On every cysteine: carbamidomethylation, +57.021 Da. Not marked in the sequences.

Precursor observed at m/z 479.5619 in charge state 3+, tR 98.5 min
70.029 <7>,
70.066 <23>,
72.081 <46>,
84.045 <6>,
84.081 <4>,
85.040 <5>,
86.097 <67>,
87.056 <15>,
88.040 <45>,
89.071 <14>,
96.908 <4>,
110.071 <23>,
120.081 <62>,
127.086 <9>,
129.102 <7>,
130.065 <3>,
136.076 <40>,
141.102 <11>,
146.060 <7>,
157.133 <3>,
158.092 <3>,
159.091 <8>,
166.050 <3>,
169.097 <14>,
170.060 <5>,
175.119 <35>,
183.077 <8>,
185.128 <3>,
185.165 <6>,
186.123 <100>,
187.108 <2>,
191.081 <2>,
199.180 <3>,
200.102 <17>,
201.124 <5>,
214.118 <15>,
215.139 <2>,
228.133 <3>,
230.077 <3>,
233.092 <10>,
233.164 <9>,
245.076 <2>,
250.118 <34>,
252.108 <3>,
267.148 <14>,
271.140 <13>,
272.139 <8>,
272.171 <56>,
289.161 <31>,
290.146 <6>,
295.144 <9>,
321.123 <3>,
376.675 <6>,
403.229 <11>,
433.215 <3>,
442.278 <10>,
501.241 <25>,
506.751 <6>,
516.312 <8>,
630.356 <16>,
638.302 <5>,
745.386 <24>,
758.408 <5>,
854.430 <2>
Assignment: NYFFINHPDNR
Probability correct: 99%
Mods: none
Bond coverage: 7 of 10
Order not shown by the fragments: N1-F3, P8-D9
Identified fragments: immonium L/I 86.097; immonium F 120.081; immonium D 88.040; immonium Y 136.076; y1 175.119; a2 250.118; y2 289.161; y4 501.241; immonium H 110.071; immonium P 70.066; a1 87.056; int. FF-CO 267.148; int. FF 295.144; y6++ 376.675; y8++ 506.751; y5 638.302; int. DN 230.077; int. NH 252.108; int. IN 228.133; y7++ 433.215; y1-NH3 158.092

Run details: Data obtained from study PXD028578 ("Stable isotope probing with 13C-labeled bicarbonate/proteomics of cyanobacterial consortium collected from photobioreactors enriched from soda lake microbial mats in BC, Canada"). The sample originates from Phormidium sp. OSCR. The sample: material: cell pellet; treatment: 13C-bicarbonate (2% 13C); setting: stirred photobioreactor, 16:8 h light:dark. Peptides were produced with trypsin as the protease. MS2 spectra: HCD, acquired on Q Exactive.